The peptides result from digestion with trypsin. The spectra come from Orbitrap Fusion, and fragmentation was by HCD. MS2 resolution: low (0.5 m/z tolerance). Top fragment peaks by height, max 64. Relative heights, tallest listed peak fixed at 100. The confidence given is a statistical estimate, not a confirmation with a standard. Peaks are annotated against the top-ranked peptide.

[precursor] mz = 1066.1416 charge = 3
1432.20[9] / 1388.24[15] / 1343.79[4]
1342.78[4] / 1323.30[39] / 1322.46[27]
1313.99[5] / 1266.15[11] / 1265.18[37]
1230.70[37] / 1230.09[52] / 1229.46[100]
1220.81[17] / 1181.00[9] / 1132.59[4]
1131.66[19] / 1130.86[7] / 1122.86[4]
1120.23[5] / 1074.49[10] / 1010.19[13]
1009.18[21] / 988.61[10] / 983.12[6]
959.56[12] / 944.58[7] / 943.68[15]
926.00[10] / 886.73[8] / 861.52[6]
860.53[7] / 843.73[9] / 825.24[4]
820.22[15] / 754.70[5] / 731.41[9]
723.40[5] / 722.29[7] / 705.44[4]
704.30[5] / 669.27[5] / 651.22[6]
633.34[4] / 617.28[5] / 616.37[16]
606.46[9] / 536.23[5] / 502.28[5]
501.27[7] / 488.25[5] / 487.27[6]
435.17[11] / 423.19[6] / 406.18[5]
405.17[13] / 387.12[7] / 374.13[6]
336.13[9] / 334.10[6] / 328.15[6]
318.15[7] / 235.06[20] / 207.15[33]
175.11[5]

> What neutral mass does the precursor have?
Multiplying (m/z − 1.00728) by 3 gives a neutral mass of 3195.403 Da.

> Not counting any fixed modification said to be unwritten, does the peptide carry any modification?
None to report.

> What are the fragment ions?
y1: 175.11
y3: 374.13
y4: 487.27
y5: 616.37
y6: 731.41
y7: 860.53
y8: 959.56
y9: 1074.49
y10^2: 606.46
y11: 1342.78
y15^2: 886.73
y16^2: 943.68
y17^2: 1009.18
y20^2: 1181.00
y21^2: 1229.46
y22^3: 843.73
y23^2: 1322.46
b2: 235.06
b3: 336.13
b4: 423.19
b6: 669.27
b3-H2O: 318.15
b4-H2O: 405.17
b5-H2O: 536.23
b6-H2O: 651.22
b7-H2O: 722.29
a2: 207.15
b4-H2O M+1: 406.18
y5 M+1: 617.28
y11 M+1: 1343.79

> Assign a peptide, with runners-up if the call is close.
SFTSMDAPVMIMNGKDEMHDVEDELAQR
ID confidence: 99%

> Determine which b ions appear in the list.
b2, b3, b4 and b6.